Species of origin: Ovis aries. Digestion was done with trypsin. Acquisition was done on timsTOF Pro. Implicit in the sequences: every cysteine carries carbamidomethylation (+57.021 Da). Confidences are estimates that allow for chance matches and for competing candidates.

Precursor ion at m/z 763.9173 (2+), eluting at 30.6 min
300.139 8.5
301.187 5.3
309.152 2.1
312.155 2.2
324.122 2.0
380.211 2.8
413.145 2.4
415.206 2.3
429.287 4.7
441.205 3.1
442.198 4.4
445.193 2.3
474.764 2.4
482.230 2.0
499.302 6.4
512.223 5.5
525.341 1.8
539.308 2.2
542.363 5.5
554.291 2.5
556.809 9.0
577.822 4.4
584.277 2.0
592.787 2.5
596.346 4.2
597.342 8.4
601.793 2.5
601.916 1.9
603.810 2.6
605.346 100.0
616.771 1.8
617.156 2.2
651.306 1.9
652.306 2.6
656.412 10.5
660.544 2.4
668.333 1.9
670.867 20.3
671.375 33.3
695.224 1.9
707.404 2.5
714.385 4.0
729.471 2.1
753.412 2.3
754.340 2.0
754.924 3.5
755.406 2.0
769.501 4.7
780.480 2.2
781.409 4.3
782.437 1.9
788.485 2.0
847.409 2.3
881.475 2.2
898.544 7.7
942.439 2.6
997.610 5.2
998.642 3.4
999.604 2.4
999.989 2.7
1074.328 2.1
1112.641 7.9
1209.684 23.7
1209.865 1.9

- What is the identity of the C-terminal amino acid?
  K = lysine.

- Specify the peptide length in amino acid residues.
  It has 14 residues.

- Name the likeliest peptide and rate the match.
  VSMPDVELNLKGPK
Probability correct: 0.99
Competing matches: nothing close

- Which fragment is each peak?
  b3-H2O+ at 300.139 | y3+ at 301.187 | internal PDV at 312.155 | b4+ at 415.206 | y4+ at 429.287 | y9++ at 499.302 | b5-H2O+ at 512.223 | y5-NH3+ at 525.341 | y5+ at 542.363 | y10++ at 556.809 | y11-H2O++ at 596.346 | y11++ at 605.346 | y6+ at 656.412 | internal PDVELN at 668.333 | y12++ at 670.867 | y12++ iso1 at 671.375 | y13++ at 714.385 | precursor-H2O++ at 754.924 | precursor-NH3++ at 755.406 | y7+ at 769.501 | y8+ at 898.544 | y9+ at 997.610 | y10+ at 1112.641 | y11+ at 1209.684

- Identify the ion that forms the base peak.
  The ion at m/z 605.346 is y11++, corresponding to the last 11 residues (PDVELNLKGPK), charge 2+.